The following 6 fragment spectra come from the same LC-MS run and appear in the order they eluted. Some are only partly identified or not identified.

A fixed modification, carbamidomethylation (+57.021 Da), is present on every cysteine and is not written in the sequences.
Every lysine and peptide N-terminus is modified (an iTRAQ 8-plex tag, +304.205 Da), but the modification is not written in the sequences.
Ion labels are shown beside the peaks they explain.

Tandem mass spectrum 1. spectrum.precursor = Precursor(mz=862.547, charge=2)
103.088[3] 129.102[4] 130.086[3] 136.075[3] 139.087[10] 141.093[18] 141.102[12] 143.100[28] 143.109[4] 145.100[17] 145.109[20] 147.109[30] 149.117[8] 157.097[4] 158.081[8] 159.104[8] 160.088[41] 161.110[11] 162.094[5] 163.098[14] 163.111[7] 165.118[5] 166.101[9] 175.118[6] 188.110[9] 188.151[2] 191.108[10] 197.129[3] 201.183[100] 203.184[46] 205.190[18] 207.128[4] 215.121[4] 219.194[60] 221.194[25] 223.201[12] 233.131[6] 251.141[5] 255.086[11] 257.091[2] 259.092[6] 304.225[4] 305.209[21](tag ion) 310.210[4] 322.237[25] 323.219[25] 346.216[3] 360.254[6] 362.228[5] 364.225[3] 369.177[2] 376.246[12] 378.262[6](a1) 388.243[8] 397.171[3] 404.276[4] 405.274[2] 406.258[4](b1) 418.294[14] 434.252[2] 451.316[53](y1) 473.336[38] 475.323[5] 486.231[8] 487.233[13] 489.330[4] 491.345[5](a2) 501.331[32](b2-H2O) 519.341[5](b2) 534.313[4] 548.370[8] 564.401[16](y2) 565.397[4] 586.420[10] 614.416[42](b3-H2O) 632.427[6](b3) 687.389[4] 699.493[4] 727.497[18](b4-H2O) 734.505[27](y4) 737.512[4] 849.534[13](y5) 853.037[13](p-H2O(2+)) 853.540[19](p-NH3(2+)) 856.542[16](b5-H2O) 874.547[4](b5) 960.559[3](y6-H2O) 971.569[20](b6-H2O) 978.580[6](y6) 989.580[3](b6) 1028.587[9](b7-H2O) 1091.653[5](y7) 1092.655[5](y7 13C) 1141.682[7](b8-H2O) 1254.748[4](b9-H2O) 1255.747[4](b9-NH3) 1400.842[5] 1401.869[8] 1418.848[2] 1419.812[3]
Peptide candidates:
1. TLLIEN[Deamidated]GILK picked at isotope +1 (confidence 90%)
Bond coverage: 8 of 9
Protein's organism: Microcystis aeruginosa
Precursor neutral mass: 1723.079 Da (M+1 peak)

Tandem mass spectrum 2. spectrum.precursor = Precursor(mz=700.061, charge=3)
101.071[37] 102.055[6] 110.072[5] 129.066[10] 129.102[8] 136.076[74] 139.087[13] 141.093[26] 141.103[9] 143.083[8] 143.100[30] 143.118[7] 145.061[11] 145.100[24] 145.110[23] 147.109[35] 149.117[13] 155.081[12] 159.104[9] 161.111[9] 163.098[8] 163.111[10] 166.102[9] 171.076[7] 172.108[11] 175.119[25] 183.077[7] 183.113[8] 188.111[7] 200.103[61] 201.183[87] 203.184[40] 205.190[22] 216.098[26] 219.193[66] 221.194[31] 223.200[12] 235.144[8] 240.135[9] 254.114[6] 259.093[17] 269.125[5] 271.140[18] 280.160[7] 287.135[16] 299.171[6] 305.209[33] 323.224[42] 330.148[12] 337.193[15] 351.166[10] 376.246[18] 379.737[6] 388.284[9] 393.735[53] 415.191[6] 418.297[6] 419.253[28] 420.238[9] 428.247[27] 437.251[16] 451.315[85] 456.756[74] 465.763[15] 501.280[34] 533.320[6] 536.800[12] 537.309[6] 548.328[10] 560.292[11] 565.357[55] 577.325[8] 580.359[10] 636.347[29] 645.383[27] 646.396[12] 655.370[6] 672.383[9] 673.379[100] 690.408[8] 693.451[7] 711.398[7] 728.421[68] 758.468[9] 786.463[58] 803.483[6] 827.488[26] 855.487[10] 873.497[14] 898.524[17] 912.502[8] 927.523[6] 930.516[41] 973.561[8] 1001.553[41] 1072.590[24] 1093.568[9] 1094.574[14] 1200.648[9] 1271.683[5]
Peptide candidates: unidentified
Precursor neutral mass: 2097.161 Da

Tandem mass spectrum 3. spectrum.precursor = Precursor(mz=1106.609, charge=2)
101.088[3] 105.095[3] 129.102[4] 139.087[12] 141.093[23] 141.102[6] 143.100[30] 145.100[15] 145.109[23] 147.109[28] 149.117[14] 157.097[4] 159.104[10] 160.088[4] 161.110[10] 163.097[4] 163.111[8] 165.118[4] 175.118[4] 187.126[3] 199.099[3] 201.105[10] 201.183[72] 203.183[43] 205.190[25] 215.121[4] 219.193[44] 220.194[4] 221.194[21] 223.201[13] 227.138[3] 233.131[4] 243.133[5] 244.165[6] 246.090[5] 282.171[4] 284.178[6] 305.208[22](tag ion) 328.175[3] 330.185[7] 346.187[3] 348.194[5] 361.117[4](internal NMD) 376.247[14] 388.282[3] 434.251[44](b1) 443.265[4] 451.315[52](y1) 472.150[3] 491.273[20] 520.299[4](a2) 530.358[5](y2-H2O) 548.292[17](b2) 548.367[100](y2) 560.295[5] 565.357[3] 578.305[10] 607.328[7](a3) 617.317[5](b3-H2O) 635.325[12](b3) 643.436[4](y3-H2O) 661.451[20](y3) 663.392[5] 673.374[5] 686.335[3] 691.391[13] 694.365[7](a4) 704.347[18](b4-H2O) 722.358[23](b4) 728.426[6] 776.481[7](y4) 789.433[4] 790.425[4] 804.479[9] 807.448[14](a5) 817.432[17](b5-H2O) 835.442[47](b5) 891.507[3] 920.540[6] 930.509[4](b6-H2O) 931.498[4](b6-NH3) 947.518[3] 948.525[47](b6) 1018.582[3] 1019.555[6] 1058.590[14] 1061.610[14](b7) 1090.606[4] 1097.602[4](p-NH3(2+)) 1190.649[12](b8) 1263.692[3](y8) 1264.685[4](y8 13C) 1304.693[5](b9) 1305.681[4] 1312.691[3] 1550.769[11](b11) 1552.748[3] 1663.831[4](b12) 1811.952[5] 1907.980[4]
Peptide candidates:
1. ENSSLILENMDLPK picked at isotope +1 (confidence 99%)
Bond coverage: 13 of 13
Protein's organism: Microcystis aeruginosa
Precursor neutral mass: 2211.203 Da (M+1 peak)

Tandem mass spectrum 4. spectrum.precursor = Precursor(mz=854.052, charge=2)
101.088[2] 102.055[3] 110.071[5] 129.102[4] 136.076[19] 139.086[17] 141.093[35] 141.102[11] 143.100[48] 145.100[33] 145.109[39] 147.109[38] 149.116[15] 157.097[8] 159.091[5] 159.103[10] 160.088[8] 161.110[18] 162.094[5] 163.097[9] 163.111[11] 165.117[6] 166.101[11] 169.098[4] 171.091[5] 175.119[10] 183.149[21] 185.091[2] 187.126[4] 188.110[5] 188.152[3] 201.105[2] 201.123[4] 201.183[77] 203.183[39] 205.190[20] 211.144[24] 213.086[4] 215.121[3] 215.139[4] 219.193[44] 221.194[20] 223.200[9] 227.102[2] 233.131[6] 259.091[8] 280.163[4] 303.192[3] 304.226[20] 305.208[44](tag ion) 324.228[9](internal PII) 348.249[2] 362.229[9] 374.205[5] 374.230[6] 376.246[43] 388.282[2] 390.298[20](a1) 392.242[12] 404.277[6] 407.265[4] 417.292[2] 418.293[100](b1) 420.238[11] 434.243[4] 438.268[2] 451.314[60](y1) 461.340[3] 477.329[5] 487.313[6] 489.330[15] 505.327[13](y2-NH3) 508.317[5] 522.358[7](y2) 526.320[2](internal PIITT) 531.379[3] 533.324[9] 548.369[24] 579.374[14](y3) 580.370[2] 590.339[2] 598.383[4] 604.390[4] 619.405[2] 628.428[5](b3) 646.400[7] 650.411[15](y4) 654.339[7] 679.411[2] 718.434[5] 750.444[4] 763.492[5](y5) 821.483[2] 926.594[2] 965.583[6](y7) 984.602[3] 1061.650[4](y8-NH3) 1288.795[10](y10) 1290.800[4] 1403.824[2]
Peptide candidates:
1. LPIITTIAGAK picked at isotope +1 (confidence 99%)
Bond coverage: 8 of 10
Protein's organism: Microcystis aeruginosa
Precursor neutral mass: 1706.089 Da (M+1 peak)

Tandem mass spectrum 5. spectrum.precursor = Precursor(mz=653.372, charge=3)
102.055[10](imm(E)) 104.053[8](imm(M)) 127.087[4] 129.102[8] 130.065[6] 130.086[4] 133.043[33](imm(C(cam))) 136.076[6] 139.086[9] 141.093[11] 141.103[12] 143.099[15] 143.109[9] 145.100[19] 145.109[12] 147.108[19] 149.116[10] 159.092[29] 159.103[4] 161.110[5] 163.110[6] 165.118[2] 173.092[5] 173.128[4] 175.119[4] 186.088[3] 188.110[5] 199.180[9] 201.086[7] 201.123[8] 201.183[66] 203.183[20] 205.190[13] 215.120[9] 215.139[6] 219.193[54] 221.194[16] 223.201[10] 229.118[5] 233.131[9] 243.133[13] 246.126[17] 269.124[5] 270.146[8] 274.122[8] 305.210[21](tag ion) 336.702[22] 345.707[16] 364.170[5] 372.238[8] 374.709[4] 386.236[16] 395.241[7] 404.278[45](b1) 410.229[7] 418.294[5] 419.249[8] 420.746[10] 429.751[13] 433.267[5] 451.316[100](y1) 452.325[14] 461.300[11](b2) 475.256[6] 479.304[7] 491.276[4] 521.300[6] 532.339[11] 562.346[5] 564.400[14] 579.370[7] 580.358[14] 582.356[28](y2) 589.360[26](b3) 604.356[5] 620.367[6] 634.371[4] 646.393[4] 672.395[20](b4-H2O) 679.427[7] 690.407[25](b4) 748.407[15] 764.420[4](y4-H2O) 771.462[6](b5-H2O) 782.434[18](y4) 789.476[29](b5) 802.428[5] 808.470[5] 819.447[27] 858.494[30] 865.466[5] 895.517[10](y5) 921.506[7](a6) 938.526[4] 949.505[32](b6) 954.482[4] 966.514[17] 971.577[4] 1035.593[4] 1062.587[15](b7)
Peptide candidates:
1. VGQTVCIIEAMK picked at isotope +1 (confidence 99%)
Bond coverage: 10 of 11
Protein's organism: Microcystis aeruginosa
Precursor neutral mass: 1957.094 Da (M+1 peak)

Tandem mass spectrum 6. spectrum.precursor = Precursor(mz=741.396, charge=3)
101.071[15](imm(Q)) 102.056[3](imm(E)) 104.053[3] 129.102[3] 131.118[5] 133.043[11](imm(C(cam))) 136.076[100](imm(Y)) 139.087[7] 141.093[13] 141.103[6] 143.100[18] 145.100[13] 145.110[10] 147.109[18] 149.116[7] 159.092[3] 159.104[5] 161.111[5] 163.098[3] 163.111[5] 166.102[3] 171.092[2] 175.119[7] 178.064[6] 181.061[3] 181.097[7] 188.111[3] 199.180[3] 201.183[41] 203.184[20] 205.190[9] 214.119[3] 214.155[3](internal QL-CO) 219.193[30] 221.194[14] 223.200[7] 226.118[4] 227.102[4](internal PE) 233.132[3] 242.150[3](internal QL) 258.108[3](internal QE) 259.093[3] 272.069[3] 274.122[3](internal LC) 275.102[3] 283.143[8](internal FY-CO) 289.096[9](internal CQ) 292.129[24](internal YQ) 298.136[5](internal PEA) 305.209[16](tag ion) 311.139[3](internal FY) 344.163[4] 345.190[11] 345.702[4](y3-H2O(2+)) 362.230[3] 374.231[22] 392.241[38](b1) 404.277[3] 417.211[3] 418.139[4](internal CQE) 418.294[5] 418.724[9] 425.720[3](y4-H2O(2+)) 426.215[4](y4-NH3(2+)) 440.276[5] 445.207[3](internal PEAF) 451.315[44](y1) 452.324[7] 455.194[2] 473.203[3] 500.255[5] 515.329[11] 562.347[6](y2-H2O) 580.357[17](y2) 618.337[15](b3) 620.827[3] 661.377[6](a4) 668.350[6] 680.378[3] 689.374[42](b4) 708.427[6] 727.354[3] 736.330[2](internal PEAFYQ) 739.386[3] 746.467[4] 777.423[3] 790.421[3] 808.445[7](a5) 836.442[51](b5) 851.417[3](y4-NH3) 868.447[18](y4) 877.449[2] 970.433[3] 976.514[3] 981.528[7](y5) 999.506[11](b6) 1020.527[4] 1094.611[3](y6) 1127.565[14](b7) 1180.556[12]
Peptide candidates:
1. SPEAFYQLLCQEK picked at isotope +1 (confidence 99%)
Bond coverage: 10 of 12
Protein's organism: Microcystis aeruginosa
Precursor neutral mass: 2221.166 Da (M+1 peak)

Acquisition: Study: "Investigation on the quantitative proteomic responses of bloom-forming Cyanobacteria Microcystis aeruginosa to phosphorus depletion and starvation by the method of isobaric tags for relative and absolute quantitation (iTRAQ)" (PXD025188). Taxonomy: Microcystis aeruginosa. Conditions of this sample: strain: FACHB-905; material: cells; medium: BG-11 with varied phosphorus; time: 7 days; mixed conditions: phosphorus 5.4 mg/L (2 replicates), 0.054 mg/L (3 replicates), 0 mg/L (3 replicates); fraction: SCX fraction 5. Digestion was done with trypsin. Note that the data were acquired on Q Exactive HF with HCD fragmentation.